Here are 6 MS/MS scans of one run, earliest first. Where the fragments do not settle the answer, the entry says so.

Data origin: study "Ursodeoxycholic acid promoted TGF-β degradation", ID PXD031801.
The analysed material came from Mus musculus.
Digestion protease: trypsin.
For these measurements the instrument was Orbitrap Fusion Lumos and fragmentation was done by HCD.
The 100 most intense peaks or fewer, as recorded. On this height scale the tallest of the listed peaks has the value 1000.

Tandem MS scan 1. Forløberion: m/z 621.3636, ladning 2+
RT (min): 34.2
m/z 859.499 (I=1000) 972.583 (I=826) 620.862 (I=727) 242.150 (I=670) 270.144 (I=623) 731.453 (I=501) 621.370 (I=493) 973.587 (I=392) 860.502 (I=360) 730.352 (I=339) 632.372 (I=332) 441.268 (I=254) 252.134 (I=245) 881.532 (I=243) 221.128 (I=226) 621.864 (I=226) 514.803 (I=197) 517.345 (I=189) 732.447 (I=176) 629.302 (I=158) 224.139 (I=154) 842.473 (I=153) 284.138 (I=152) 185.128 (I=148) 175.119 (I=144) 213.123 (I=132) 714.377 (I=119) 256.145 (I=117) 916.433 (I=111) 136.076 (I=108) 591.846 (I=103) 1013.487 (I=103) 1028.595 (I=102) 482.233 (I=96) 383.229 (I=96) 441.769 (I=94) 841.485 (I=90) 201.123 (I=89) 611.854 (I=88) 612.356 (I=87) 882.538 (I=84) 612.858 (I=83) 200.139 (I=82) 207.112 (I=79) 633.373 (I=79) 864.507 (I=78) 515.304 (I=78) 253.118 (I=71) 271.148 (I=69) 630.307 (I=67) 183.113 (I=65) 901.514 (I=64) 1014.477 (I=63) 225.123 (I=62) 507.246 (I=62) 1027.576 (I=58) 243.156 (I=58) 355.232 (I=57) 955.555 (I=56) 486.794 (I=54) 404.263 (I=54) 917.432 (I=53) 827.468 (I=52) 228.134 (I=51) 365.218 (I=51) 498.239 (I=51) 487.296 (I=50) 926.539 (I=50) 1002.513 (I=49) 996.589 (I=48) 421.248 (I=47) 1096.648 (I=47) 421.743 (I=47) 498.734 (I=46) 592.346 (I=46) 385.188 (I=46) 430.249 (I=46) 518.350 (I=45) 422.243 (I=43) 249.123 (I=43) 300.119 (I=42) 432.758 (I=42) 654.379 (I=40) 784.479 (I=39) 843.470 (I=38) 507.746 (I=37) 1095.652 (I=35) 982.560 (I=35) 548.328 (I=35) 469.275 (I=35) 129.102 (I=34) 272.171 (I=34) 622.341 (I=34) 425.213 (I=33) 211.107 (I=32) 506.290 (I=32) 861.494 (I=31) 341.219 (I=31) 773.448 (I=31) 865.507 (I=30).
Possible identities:
1) [+42.0106]-NLLQVDLTKR, medium, 65%
Precursor neutral mass: 1240.713 Da
Annotated peaks:
ion	m/z
y1	175.119
internal-QV-CO	200.139
internal-QV	228.134
a2	242.150
a2 13C	243.156
b2-H2O	252.134
b2-NH3	253.118
b2	270.144
b2 13C	271.148
internal-LQV	341.219
a3	355.232
b3-H2O	365.218
b3	383.229
y3	404.263
y7-H2O^2+	421.248
y7-NH3^2+	421.743
y7-NH3^2+ 13C	422.243
y7^2+	430.249
y8^2+	486.794
y8^2+ 13C	487.296
y4	517.345
y4 13C	518.350
y5	632.372
y5 13C	633.373
y7-H2O	841.485
y7-NH3	842.473
y7-NH3 13C	843.470
y7	859.499
y7 13C	860.502
y8-NH3	955.555
y8	972.583
y8 13C	973.587

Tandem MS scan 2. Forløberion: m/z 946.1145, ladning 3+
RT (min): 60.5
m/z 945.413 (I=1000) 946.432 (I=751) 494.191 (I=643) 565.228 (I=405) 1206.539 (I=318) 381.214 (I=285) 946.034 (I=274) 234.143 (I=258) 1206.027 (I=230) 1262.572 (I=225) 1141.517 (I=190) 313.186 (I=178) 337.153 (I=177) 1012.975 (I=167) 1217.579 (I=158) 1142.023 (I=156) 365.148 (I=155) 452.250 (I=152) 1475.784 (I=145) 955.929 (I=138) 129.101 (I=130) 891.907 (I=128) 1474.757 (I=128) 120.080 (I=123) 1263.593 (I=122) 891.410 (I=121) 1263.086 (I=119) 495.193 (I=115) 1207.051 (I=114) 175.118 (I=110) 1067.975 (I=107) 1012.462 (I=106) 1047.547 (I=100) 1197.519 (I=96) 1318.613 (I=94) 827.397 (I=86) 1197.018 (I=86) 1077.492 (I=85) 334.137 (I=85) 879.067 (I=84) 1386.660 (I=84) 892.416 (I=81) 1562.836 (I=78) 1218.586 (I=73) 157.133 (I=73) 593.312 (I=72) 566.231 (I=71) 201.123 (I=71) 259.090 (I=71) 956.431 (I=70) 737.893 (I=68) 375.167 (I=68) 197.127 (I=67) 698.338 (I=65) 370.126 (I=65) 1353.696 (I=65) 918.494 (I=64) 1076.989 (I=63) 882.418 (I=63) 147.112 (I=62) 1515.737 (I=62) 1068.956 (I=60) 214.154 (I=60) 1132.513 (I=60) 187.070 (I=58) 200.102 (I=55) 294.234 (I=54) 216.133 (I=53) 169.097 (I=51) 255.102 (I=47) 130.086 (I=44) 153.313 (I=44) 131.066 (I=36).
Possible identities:
1) IAQLEEELEEEQSNMELLN[+0.9840]DRFR, low, 55%
2) IAQLEEELEEEQSN[+0.9840]MELLNDRFR, very low, 25%
Protein: Myosin-10 (Myh10, Q61879); Taxon: Mus musculus; Precursor neutral mass: 2835.322 Da
Annotated peaks for the leading candidate:
ion	m/z
imm. F	120.080
a2	157.133
y1	175.118
b3	313.186
y4	593.312
y11^2+	698.338
y14^2+	891.410
y14^2+ 13C	891.907
y14^2+ 13C2	892.416
y15^2+	955.929
y15^2+ 13C	956.431
y16^2+	1012.462
y17-H2O^2+	1067.975
y17^2+	1076.989
y17^2+ 13C	1077.492
y18-H2O^2+	1132.513
y18^2+	1141.517
y18^2+ 13C	1142.023
y19-H2O^2+	1197.018
y19-H2O^2+ 13C	1197.519
y19^2+	1206.027
y19^2+ 13C	1206.539
y19^2+ 13C2	1207.051
y20^2+	1262.572

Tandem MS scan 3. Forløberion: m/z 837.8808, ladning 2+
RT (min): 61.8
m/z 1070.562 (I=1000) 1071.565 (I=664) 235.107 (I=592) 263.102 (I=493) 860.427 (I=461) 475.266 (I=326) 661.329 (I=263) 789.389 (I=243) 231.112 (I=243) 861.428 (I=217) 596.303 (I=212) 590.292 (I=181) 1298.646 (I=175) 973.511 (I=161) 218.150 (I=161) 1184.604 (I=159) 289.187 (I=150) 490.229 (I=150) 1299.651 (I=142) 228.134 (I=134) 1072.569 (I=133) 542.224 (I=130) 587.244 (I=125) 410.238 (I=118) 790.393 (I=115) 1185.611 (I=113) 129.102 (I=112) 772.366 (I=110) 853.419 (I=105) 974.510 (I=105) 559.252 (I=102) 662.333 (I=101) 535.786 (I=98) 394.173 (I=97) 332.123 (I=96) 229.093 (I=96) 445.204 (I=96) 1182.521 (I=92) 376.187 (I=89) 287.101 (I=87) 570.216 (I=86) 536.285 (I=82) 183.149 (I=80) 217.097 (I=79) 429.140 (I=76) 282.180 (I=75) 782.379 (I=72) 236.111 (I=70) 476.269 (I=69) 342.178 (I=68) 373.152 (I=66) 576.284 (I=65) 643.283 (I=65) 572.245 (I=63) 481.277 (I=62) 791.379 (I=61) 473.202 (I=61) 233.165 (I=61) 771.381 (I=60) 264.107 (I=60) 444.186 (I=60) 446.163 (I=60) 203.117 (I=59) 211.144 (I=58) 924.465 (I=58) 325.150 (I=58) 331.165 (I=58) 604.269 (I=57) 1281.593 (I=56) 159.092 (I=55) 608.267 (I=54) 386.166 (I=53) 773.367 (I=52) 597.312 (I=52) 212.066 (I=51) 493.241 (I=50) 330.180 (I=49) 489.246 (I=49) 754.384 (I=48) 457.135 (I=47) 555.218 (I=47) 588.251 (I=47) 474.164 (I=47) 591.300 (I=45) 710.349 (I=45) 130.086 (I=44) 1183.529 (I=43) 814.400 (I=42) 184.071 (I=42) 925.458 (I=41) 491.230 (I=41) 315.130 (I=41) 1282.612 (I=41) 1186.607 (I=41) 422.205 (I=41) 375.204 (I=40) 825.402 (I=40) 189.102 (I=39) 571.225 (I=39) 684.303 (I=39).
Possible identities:
1) [+26.0157]-FGYVDFESAEDLEK, very low, 35%
Precursor neutral mass: 1673.747 Da
Annotated peaks:
ion	m/z
y1-H2O	129.102
y1-NH3	130.086
a2	203.117
b2	231.112
b3	394.173
b4	493.241
b5	608.267
y7	791.379
y10	1182.521
y10 13C	1183.529
y11	1281.593

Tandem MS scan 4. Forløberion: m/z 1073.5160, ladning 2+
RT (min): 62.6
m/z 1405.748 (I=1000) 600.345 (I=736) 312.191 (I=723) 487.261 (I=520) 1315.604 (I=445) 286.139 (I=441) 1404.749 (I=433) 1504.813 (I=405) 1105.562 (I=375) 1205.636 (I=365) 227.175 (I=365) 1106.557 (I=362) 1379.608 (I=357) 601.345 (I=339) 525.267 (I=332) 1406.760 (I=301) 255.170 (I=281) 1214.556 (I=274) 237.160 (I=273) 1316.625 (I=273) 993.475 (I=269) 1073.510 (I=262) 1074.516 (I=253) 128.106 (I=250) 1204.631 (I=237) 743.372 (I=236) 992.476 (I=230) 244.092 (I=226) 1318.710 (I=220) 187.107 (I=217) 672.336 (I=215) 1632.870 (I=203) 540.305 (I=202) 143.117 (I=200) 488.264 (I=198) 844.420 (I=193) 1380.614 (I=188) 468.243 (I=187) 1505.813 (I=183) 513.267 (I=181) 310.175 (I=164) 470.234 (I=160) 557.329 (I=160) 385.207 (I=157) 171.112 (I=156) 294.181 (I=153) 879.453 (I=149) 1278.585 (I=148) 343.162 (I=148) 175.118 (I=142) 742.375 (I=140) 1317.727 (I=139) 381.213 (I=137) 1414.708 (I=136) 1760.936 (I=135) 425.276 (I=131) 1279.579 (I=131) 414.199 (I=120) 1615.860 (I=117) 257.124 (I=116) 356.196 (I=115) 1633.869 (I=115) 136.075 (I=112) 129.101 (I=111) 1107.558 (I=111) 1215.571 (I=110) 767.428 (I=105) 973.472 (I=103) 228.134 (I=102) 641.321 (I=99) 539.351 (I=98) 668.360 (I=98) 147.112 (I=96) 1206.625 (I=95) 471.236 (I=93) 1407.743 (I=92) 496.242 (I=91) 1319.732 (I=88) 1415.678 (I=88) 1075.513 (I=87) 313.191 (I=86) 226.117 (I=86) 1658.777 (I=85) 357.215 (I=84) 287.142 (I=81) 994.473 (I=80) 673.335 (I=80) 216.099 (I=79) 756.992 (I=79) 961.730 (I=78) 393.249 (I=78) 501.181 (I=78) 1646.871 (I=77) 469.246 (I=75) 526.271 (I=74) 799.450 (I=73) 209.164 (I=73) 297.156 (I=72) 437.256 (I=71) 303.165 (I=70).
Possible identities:
1) [+42.0106]-IVGLDQVTGM[+15.9949]TETAFGSAYK, fairly high, 85%
Formula: C94H148N22O33S; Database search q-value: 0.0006; Protein: Myosin-10 (Myh10, Q61879); Taxon: Mus musculus; Precursor neutral mass: 2145.017 Da
Annotated peaks:
ion	m/z
a1	128.106
y1-H2O	129.101
imm. Y	136.075
y1	147.112
internal-GSA	216.099
a2	227.175
b2-H2O	237.160
b2	255.170
internal-GLD	286.139
internal-GLD 13C	287.142
b3-H2O	294.181
y2	310.175
b3	312.191
internal-DQV	343.162
y3	381.213
internal-VGLD	385.207
internal-GLDQ	414.199
b4	425.276
y4	468.243
y4 13C	469.246
y5	525.267
y5 13C	526.271
b5	540.305
b6	668.360
y6	672.336
y6 13C	673.335
y7	743.372
b7	767.428
y8	844.420
y9	973.472
y13	1379.608
y13 13C	1380.614

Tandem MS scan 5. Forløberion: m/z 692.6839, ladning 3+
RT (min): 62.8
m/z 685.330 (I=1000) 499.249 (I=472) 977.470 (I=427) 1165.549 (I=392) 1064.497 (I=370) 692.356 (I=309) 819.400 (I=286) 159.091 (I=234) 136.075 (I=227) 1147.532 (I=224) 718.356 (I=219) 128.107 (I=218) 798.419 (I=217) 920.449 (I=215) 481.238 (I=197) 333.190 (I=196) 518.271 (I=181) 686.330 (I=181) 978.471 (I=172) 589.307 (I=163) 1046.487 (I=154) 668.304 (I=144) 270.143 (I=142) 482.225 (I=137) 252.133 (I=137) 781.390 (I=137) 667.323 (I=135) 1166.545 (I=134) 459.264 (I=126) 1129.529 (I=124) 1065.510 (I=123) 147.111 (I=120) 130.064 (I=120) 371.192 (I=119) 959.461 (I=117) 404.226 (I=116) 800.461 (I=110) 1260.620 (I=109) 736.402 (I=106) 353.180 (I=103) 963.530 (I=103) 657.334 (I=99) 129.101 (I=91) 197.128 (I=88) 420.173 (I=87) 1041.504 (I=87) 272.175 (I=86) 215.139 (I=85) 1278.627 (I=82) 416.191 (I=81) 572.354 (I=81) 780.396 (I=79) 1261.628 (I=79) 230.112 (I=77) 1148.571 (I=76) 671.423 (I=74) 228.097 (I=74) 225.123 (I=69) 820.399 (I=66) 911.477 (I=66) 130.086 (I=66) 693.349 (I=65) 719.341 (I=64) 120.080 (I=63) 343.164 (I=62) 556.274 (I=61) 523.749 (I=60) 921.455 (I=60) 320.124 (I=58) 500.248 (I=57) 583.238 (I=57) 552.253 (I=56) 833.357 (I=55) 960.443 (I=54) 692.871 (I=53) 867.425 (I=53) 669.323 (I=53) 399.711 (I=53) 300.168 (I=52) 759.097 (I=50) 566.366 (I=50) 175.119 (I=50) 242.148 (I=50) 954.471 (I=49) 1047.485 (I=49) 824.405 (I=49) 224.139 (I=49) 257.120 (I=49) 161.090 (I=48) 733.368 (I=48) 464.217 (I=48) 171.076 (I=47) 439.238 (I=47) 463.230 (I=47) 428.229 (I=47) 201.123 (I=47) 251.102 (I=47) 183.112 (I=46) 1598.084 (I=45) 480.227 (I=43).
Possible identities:
1) [+42.0106]-INTQWLLTSGTTEANAWK, medium, 80%
Precursor neutral mass: 2075.030 Da
Annotated peaks:
ion	m/z
a1	128.107
y1-H2O	129.101
y1-NH3	130.086
y1	147.111
imm. W	159.091
internal-LT-H2O	197.128
internal-LT	215.139
internal-TQ	230.112
a2	242.148
b2-H2O	252.133
b2	270.143
internal-WL-CO	272.175
internal-WL	300.168
y2	333.190
b3-H2O	353.180
b3	371.192
y3	404.226
internal-TQW	416.191
internal-QWL	428.229
y9-H2O^2+	480.227
b4-H2O	481.238
b4-NH3	482.225
b4	499.249
b4 13C	500.248
y4	518.271
y10-H2O^2+	523.749
y5	589.307
a5	657.334
b5-H2O	667.323
b5-NH3	668.304
b5	685.330
b5 13C	686.330
y6	718.356
b6-H2O	780.396
b6-NH3	781.390
b6	798.419
y7	819.400
y7 13C	820.399
y8	920.449
y8 13C	921.455
y9-H2O	959.461
y9-NH3	960.443
y9	977.470
y9 13C	978.471
y10-H2O	1046.487
y10-H2O 13C	1047.485
y10	1064.497
y10 13C	1065.510
y11-H2O	1147.532
y11	1165.549
y11 13C	1166.545
y12-H2O	1260.620
y12-H2O 13C	1261.628
y12	1278.627

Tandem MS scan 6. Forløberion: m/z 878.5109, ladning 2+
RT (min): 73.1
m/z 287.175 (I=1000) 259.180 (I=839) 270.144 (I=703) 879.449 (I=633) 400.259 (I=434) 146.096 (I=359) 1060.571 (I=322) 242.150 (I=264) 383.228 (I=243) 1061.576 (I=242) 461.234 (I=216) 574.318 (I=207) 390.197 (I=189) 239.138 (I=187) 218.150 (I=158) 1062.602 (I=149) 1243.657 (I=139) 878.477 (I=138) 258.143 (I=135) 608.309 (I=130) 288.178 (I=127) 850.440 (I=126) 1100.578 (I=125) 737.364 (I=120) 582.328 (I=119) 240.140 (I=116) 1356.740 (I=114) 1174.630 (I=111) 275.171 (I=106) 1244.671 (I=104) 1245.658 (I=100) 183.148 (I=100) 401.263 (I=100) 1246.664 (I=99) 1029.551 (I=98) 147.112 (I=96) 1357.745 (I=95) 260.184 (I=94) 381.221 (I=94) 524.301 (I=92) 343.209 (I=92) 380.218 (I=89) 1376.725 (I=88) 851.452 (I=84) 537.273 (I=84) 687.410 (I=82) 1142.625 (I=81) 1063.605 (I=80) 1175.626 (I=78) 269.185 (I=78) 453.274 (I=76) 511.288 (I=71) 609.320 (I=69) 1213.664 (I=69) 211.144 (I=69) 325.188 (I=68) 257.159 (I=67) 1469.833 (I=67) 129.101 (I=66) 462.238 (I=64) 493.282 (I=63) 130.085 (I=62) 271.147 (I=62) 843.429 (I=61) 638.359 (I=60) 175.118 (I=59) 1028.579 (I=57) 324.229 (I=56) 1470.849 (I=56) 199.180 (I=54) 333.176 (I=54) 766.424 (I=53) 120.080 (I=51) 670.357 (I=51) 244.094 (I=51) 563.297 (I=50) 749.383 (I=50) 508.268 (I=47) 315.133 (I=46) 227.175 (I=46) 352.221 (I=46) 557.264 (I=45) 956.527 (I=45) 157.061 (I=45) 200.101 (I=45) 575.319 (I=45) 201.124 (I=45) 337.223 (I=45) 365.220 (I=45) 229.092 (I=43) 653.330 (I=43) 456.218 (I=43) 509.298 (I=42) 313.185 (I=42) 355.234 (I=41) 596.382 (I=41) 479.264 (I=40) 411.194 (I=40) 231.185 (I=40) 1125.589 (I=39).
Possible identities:
1) [+26.0157]-IFLLTNNNLLLADQK, fairly high, 85%
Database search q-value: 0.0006; Protein: Unconventional myosin-Ib (Myo1b, P46735); Taxon: Mus musculus; Precursor neutral mass: 1755.007 Da
Annotated peaks:
ion	m/z
imm. F	120.080
y1-H2O	129.101
y1-NH3	130.085
y1	147.112
y2-H2O	257.159
y2-NH3	258.143
a2	259.180
a2 13C	260.184
y2	275.171
b2	287.175
b2 13C	288.178
y3	390.197
b3	400.259
b3 13C	401.263
internal-NNNL	456.218
y4	461.234
y4 13C	462.238
y10-NH3^2+	563.297
y5	574.318
y5 13C	575.319
b5-H2O	596.382
y12-NH3^2+	670.357
y6	687.410
b8	956.527
y9	1028.579
y10-NH3	1125.589
y10	1142.625
y11	1243.657
y12	1356.740
y12 13C	1357.745
y13	1469.833